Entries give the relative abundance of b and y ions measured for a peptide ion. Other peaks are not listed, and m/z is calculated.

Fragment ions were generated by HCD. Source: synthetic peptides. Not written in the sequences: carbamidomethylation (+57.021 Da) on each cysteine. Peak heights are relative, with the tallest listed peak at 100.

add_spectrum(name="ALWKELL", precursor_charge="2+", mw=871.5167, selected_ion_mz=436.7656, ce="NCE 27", mass=np.array([132.102, 185.128, 245.186, 344.705, 374.229, 401.247, 499.303, 502.324, 628.345, 688.403, 741.429, 801.487]), h=np.array([18, 30, 2, 5, 1, 10, 2, 19, 12, 100, 17, 4]), ann=["y1+", "b2+", "y2+", "y5++", "y3+", "y6++", "b4+", "y4+", "b5+", "y5+", "b6+", "y6+"])

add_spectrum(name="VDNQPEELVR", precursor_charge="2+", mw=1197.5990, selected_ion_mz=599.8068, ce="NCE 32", mass=np.array([175.119, 215.103, 274.187, 329.146, 371.708, 387.271, 457.204, 516.314, 645.357, 742.409, 870.468, 984.511, 1099.538]), h=np.array([9, 9, 4, 10, 5, 5, 6, 6, 5, 100, 7, 7, 6]), ann=["y1+", "b2+", "y2+", "b3+", "y6++", "y3+", "b4+", "y4+", "y5+", "y6+", "y7+", "y8+", "y9+"])

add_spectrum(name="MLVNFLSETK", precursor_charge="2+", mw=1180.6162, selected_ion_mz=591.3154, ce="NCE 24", mass=np.array([147.113, 245.132, 248.160, 344.200, 377.203, 458.243, 464.235, 469.253, 525.795, 577.319, 605.312, 718.396, 724.388, 838.430, 937.499, 1050.583]), h=np.array([3, 84, 8, 17, 4, 5, 19, 10, 6, 19, 5, 3, 19, 63, 100, 17]), ann=["y1+", "b2+", "y2+", "b3+", "y3+", "b4+", "y4+", "y8++", "y9++", "y5+", "b5+", "b6+", "y6+", "y7+", "y8+", "y9+"])

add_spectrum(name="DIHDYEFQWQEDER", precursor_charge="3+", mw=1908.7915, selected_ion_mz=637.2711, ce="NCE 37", mass=np.array([175.119, 304.162, 366.177, 419.188, 481.204, 548.231, 644.267, 676.290, 746.312, 773.310, 862.369, 920.378, 990.428, 1048.437]), h=np.array([29, 100, 36, 19, 56, 37, 34, 53, 3, 69, 64, 19, 4, 9]), ann=["y1+", "y2+", "b3+", "y3+", "b4+", "y4+", "b5+", "y5+", "b11++", "b6+", "y6+", "b7+", "y7+", "b8+"])

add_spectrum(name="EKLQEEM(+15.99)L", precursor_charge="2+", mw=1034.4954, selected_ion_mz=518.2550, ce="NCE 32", mass=np.array([132.102, 258.145, 279.137, 371.229, 379.190, 408.180, 499.287, 537.222, 628.330, 665.281, 757.373, 778.365, 904.408, 906.460]), h=np.array([79, 31, 100, 50, 8, 13, 27, 6, 21, 6, 56, 8, 25, 6]), ann=["y1+", "b2+", "y2+", "b3+", "b6++", "y3+", "b4+", "y4+", "b5+", "y5+", "b6+", "y6+", "b7+", "y7+"])

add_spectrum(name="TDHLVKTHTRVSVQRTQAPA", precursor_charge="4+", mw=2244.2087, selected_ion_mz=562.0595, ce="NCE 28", mass=np.array([187.108, 258.145, 354.141, 467.225, 484.267, 517.950, 566.293, 631.366, 657.368, 663.364, 677.052, 687.043, 725.897, 776.421]), h=np.array([38, 2, 4, 2, 2, 4, 2, 6, 6, 13, 11, 100, 4, 2]), ann=["y2+", "y3+", "b3+", "b4+", "y13+++", "y14+++", "b5+", "y17+++", "y12++", "b17+++", "y18+++", "b18+++", "y13++", "y14++"])

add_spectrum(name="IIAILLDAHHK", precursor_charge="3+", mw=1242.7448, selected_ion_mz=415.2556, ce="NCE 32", mass=np.array([147.113, 227.175, 246.638, 284.172, 298.213, 304.151, 360.693, 411.297, 417.235, 421.231, 473.777, 492.268, 509.296, 565.838, 607.295, 720.379, 833.463, 946.547, 1017.584]), h=np.array([22, 70, 4, 63, 73, 3, 16, 12, 38, 29, 10, 52, 12, 1, 85, 100, 93, 10, 5]), ann=["y1+", "b2+", "y4++", "y2+", "b3+", "y5++", "y6++", "b4+", "y7++", "y3+", "y8++", "y4+", "y9++", "y10++", "y5+", "y6+", "y7+", "y8+", "y9+"])